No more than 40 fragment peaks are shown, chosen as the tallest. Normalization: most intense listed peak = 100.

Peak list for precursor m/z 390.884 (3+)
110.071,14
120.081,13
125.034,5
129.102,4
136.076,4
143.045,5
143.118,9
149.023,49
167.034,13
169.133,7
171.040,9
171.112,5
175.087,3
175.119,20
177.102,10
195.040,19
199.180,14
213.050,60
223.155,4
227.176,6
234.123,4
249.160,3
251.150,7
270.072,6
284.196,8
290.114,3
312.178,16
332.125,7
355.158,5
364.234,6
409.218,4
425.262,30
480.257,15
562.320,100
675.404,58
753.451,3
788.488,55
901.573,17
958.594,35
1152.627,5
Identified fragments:
- immonium H, 110.071
- int GL-28, 143.118
- int GL, 171.112
- y1, 175.119
- b2-18, 195.040
- int LL-28, 199.180
- b2, 213.050
- int LH-28, 223.155
- int LL, 227.176
- int LH, 251.150
- b3, 270.072
- int GLL, 284.196
- y2, 312.178
- int LLH, 364.234
- y3, 425.262
- y4, 562.320
- y5, 675.404
- y6, 788.488
- y7, 901.573
- y8, 958.594
Rank 1: DN(-17.03)GLLLHIHR - 75%; or something else - 25%

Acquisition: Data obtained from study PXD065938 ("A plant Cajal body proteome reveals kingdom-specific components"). The sample originates from Nicotiana benthamiana. Cleavage enzyme: trypsin. The software merged each recognised isotope cluster into one peak at charge 1.